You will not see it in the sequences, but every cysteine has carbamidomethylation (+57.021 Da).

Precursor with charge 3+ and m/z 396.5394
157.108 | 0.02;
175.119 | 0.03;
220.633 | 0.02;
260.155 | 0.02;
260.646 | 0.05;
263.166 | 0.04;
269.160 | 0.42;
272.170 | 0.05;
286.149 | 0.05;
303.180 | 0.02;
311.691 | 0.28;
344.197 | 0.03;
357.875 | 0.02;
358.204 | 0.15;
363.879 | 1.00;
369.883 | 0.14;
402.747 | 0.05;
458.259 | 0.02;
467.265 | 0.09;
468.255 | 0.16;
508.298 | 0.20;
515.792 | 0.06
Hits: {"RELS(+79.97)PPRPR": 0.99}
Modified residues: phosphorylation on S4; Calculated mass: 1186.5972 Da; Mass error: -0.7 ppm; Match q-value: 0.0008; Protein match: Dual specificity protein phosphatase 9 (DUSP9, Q99956); Organism: Homo sapiens; Observed mass: 1186.596 Da
Assignments: [(175.119, "y1"), (272.170, "y2"), (263.166, "y4²⁺"), (311.691, "y5²⁺"), (286.149, "b2"), (157.108, "y1-H2O"), (508.298, "y4-NH3"), (303.180, "y5-NH3²⁺"), (402.747, "y7-H3PO4²⁺"), (467.265, "y8-H3PO4²⁺"), (468.255, "b4-H3PO4"), (458.259, "b8-H3PO4²⁺"), (363.879, "prec-H3PO4³⁺")]

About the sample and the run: The sample analysed here came from Homo sapiens. Sample details: material: cancer cell line. Peptides were produced with trypsin as the protease. What were the spectra measured on? Q Exactive Plus.